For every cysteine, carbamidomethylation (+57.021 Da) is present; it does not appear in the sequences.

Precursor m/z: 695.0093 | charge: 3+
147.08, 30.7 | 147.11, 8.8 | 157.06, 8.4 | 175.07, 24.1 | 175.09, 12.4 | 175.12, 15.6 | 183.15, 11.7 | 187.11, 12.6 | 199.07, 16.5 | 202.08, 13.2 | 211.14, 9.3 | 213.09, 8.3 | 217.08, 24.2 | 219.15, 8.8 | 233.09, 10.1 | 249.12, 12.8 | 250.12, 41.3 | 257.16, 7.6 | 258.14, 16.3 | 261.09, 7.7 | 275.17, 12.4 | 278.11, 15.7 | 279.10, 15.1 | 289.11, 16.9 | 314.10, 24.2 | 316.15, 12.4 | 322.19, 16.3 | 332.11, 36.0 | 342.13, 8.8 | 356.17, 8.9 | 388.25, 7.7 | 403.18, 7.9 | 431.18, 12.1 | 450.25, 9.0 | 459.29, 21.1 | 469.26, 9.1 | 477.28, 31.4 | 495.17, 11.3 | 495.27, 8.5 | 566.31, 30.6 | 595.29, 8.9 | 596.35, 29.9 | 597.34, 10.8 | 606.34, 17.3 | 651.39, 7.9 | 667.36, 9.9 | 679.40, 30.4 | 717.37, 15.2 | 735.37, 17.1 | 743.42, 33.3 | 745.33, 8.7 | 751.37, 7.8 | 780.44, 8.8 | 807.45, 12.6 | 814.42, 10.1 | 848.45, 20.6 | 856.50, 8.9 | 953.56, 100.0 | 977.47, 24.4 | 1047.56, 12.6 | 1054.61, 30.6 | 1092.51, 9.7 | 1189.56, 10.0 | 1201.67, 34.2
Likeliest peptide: SSNYDTDVFTPLFHAIQK (firm, 99%)
PTMs: none | Chemical formula: C95H139N23O30 | Explained intensity: 58% | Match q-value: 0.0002 | Source protein: Alanine--tRNA ligase (DPMN_169393, A0A9D4DV47) | Residues: 95-112 | Species: Dreissena polymorpha | Neutral mass: 2082.006 Da
Explained peaks:
a2: 147.08
y1: 147.11
b2-H2O: 157.06
b2: 175.07
y2-H2O: 257.16
y2-NH3: 258.14
y2: 275.17
b3: 289.11
internal DTD-H2O: 314.10
internal TDV: 316.15
internal HAI: 322.19
internal DTD: 332.11
internal FHA: 356.17
y3: 388.25
internal DTDV: 431.18
internal HAIQ: 450.25
y4: 459.29
internal LFHA: 469.26
y8²⁺: 477.28
internal YDTD: 495.17
internal PLFH: 495.27
internal PLFHA: 566.31
y5: 596.35
internal PLFHAI: 679.40
y6: 743.42
y7: 856.50
y8: 953.56
y9: 1054.61
y10: 1201.67

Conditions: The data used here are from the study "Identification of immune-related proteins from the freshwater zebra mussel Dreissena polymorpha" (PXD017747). Origin (species): Dreissena polymorpha. Digestion enzyme: trypsin. These spectra were measured on Q Exactive HF.